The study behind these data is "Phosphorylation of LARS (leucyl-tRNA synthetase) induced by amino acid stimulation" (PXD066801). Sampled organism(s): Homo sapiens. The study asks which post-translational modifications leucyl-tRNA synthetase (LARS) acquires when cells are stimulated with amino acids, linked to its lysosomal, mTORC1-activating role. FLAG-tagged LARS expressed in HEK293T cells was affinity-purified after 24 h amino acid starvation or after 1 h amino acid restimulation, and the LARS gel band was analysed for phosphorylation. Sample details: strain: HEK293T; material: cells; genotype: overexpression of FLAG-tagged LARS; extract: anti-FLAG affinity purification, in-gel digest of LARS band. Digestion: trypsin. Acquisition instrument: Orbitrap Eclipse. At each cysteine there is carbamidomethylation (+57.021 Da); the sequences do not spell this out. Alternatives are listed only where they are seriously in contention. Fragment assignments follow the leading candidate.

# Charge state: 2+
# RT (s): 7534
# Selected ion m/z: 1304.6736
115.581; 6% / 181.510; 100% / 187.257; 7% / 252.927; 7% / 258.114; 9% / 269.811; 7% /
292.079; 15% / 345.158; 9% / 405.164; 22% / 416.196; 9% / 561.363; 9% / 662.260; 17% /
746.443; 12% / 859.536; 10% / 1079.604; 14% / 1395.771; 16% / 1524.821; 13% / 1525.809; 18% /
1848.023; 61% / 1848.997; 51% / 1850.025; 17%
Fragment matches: b2 at 292.079; CLA internal at 345.158; b3 at 405.164; CLAA internal at 416.196; y5 at 561.363; b6 at 662.260; y7 at 746.443; y8 at 859.536; y10 at 1079.604; y14 at 1395.771; y15 at 1524.821; y18 at 1848.023
Putative IDs:
1. MCLAADVPLIESGTAGYLGQVTTIK: 0.90
Modifications: only the fixed ones; Precursor mass error: +1.5 ppm; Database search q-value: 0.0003; Organism: Homo sapiens; Observed mass: 2607.333 Da; Residues the ladder does not order: M1-C2, A4-D6, P8-I10, S12-A15, G16-Y17, G19-Q20, V21-K25